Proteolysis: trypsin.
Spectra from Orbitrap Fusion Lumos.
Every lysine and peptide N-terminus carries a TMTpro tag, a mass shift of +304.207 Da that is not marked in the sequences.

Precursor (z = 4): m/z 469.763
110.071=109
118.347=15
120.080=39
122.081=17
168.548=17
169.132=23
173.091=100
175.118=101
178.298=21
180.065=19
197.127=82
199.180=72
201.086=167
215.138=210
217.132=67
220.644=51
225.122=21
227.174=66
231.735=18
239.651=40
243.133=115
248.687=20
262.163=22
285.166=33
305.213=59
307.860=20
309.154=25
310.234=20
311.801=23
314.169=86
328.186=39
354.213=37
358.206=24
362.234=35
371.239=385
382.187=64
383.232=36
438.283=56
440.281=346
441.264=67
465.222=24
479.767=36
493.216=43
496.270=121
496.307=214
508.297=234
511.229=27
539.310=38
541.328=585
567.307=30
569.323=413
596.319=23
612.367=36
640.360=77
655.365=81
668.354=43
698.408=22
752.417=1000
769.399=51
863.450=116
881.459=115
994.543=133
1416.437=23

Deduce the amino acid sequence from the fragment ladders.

The precursor ion at m/z 469.763 carries charge 4+, so its neutral mass is 1875.023 Da.

The y-ion series, read from the C-terminus, with a start of 19.018 (water plus a proton):
y1 175.118: +156.100 = R
y3 371.239: +196.121 = a gap, perhaps P + V
y4 508.297: +137.058 = H
y5 655.365: +147.068 = F
y6 752.417: +97.052 = P
y7 881.459: +129.042 = E
y8 994.543: +113.084 = L/I
Mass difference, last y ion to MH+: 881.49 = an unresolved gap

b series read N-terminus first; origin at a proton (1.007):
b2 569.323: +568.316 = a gap, perhaps T + Y, after taking off the terminal +304.21
b3 640.360: +71.037 = A
b4 769.399: +129.039 = E

Across the two ladders, b 769.399 to the complement of y 994.543: 113.10 = L/I

These singly charged ions give only part of the sequence: [568.316]AELLEPFH[196.121]R. Each L may be isoleucine.

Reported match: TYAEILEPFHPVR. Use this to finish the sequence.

[TMTpro]-TY accounts for the 568.316 gap (calc. 568.318).
PV accounts for the 196.121 gap (calc. 196.121).
Its calculated mass is 1875.022 Da, and the precursor gives 1875.023.

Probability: 99%
Assigned peaks: {"H immonium": 110.071, "F immonium": 120.080, "int. PV-CO": 169.132, "int. AE-CO": 173.091, "y1": 175.118, "int. PV": 197.127, "int. IL-CO": 199.180, "int. AE": 201.086, "int. EI-CO": 215.138, "int. EI-H2O": 225.122, "int. IL": 227.174, "int. EI": 243.133, "whole tag": 305.213, "int. AEI": 314.169, "y5²⁺": 328.186, "y3-NH3": 354.213, "y3": 371.239, "int. PFH": 382.187, "y4": 508.297, "int. EPFH": 511.229, "a2": 541.328, "b2": 569.323, "a3": 612.367, "b3": 640.360, "y5": 655.365, "y6": 752.417, "b4": 769.399, "y7-H2O": 863.450, "y7": 881.459, "y8": 994.543}